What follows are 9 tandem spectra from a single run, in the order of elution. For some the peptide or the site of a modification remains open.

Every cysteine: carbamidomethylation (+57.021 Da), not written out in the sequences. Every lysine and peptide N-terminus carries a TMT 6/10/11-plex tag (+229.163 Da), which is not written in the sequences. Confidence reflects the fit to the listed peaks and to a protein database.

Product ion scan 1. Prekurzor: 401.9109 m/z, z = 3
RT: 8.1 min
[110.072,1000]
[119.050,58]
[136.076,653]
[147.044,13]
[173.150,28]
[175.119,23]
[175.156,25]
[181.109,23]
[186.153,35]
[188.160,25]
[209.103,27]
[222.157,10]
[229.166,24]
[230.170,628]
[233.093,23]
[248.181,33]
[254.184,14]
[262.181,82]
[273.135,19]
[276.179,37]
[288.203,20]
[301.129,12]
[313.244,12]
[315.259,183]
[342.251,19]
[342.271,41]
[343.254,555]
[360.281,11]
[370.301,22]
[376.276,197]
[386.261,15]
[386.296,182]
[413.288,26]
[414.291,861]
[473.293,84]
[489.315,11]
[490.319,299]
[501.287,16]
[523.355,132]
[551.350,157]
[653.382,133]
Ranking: unassigned

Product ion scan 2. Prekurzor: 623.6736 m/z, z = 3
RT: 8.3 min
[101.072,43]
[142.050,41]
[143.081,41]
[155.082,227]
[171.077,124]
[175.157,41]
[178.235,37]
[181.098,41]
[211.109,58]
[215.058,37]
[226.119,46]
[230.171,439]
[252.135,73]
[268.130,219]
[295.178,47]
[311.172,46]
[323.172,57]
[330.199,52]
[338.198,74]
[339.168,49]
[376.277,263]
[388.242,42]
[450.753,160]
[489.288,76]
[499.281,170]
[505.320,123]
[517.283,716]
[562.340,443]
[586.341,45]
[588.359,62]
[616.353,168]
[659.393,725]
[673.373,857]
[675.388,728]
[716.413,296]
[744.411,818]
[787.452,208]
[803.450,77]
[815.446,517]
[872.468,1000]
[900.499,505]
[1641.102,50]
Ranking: unassigned

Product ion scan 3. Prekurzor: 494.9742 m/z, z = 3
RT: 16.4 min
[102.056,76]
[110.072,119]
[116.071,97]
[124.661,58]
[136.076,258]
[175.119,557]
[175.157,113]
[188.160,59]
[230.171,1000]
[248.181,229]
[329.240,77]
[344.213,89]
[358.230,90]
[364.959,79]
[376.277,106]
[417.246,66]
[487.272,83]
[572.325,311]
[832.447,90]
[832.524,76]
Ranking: no reliable match

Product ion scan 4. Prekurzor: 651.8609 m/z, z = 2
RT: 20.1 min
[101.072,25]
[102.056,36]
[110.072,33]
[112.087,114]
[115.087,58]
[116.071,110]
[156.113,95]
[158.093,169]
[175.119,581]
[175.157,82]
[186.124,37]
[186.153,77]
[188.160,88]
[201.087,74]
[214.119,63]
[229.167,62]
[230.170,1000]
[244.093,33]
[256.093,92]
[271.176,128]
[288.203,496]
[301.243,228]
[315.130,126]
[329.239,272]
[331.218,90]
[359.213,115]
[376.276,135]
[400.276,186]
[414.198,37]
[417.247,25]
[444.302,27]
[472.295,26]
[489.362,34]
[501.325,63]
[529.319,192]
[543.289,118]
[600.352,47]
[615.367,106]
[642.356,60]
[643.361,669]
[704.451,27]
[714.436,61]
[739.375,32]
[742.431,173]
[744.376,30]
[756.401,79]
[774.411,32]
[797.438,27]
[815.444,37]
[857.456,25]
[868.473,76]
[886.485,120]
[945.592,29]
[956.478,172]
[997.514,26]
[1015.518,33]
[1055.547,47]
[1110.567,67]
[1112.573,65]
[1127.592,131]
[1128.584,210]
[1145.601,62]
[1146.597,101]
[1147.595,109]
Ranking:
#1 VAELEDELR 0.55
#2 ELREEEIR 0.15
#3 anything else 0.30
The fragments do not clearly separate these candidates.
Assigned peaks under the best match:
imm(E): 102.056
imm(R-NH3): 112.087
y1-NH3: 158.093
y1: 175.119
internal-AE: 201.087
cleaved tag: 230.170
y2-NH3: 271.176
y2: 288.203
a1: 301.243
b1: 329.239
b2: 400.276
y3: 417.247
a3: 501.325
b3: 529.319
y8-H2O: 956.478
b7-H2O: 997.514
b7: 1015.518

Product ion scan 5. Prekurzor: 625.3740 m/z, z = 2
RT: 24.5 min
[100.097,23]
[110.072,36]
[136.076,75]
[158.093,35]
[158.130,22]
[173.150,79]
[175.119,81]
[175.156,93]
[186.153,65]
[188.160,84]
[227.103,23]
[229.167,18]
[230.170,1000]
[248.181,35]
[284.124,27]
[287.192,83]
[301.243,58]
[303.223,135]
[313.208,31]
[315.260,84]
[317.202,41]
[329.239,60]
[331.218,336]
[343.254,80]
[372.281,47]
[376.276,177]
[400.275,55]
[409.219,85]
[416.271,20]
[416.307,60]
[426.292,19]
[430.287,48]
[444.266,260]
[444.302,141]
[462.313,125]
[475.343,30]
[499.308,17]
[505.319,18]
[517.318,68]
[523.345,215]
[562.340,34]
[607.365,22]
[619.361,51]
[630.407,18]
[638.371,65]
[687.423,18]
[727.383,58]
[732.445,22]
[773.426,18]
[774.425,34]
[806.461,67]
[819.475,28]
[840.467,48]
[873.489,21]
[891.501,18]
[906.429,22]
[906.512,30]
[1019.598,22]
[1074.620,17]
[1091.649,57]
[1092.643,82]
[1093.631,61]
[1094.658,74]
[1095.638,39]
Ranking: no reliable match
Several fragments fit a peptide of similar m/z: LSSLGGEK/2 at m/z 624.88, with y1 376.276, b2 430.287, y2 505.319, b3 517.318, y3 562.340, y4 619.361, b4 630.407, b5 687.423, y5 732.445, y6 819.475, b7 873.489, y7 906.512

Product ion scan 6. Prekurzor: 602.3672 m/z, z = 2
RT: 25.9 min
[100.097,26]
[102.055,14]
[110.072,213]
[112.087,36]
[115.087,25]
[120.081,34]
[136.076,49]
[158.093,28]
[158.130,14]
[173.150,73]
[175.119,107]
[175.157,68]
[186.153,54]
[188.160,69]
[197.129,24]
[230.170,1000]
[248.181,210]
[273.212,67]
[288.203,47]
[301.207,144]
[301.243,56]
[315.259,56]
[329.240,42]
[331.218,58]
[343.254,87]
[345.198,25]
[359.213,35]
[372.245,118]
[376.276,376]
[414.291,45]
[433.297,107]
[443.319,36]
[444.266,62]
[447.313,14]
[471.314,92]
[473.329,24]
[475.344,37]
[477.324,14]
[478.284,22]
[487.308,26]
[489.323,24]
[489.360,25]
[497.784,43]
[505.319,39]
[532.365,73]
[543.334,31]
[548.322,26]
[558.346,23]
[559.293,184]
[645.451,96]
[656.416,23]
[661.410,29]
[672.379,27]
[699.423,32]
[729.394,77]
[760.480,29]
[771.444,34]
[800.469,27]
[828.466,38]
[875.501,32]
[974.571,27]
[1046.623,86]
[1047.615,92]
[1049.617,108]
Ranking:
#1 VDDLGVK 0.90
PTMs: only the fixed ones
Chemical formula: C48[13C]8H96N10[15N]2O16
Error: -6.5 ppm
Bonds covered: 6 of 6
Assigned peaks:
cleaved tag: 230.170
a1: 301.243
b1: 329.240
y1: 376.276
b2: 444.266
y2: 475.344
y3: 532.365
b3: 559.293
y4: 645.451
b4: 672.379
b5: 729.394
y5: 760.480
a6: 800.469
b6: 828.466
y6: 875.501

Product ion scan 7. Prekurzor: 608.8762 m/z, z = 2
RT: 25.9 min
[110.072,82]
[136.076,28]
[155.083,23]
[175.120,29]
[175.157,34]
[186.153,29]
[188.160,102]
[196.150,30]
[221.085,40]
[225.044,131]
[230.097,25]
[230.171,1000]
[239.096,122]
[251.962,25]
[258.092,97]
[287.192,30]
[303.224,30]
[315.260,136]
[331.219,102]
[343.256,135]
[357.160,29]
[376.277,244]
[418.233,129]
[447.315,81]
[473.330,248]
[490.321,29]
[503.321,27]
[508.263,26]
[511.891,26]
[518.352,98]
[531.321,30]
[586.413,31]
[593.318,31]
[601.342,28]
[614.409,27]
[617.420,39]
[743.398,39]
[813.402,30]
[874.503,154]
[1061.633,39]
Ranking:
#1 LPCVAAK 0.85
#2 anything else 0.15
PTMs: only the fixed ones
Chemical formula: C49[13C]8H99N11[15N]2O13S
Error: -3.0 ppm
Bonds covered: 5 of 6
Assigned peaks:
cleaved tag: 230.171
a1: 315.260
b1: 343.256
internal-PCV: 357.160
y1: 376.277
y2: 447.315
y3: 518.352
y4: 617.420
y6: 874.503

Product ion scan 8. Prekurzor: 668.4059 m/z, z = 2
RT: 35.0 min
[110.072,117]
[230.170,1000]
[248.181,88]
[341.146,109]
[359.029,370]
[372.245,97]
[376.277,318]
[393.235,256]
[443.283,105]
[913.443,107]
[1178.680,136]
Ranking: unknown

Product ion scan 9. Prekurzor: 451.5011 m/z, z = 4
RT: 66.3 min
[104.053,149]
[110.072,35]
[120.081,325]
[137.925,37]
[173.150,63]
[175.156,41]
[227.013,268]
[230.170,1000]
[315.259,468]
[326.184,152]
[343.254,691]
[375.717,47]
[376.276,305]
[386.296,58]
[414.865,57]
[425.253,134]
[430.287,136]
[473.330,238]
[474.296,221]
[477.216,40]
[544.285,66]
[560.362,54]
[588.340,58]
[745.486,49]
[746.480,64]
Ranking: no reliable match

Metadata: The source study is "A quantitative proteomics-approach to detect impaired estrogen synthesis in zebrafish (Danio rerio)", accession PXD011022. The sample originates from Danio rerio. Experimental condition: material: testis; time: 21 days exposure. Cleaved with trypsin. Which instrument? Q Exactive.